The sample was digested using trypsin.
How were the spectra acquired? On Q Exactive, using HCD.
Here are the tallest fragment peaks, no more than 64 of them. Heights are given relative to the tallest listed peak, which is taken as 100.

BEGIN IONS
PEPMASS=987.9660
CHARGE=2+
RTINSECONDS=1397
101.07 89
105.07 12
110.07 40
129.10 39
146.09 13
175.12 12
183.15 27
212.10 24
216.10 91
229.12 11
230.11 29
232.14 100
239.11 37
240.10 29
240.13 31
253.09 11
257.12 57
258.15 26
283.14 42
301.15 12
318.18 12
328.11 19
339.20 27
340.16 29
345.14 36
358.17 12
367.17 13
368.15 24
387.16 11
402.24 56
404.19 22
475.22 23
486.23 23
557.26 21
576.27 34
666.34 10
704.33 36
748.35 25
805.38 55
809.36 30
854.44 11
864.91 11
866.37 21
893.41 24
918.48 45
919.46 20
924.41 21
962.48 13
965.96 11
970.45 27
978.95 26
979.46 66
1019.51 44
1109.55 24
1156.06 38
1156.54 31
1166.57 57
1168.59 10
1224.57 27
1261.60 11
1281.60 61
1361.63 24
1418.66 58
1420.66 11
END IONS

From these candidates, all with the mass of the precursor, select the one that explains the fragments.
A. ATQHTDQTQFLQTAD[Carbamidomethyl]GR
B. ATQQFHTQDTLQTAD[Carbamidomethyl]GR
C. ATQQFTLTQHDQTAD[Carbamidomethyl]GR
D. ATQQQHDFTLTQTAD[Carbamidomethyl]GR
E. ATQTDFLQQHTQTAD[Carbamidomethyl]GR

D fits best. Counting the matched b and y ions gives 7 for A, 8 for B, 8 for C, 15 for D and 8 for E.

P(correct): 0.90
Fragment annotation:
  101.07 imm(Q)
  110.07 imm(H)
  175.12 y1
  212.10 TQ-H2O internal
  230.11 TQ internal
  232.14 y2
  253.09 HD internal
  257.12 QQ internal
  283.14 b3-H2O
  301.15 b3
  340.16 TQQ-H2O internal
  345.14 TAD[Carbamidomethyl] internal
  358.17 TQQ internal
  387.16 y3-NH3
  404.19 y3
  475.22 y4
  486.23 TQQQ internal
  557.26 b5
  576.27 y5
  704.33 y6
  805.38 y7
  809.36 b7
  893.41 y15-NH3++
  918.48 y8
  978.95 p-H2O++
  979.46 p-NH3++
  1019.51 y9
  1166.57 y10
  1281.60 y11
  1418.66 y12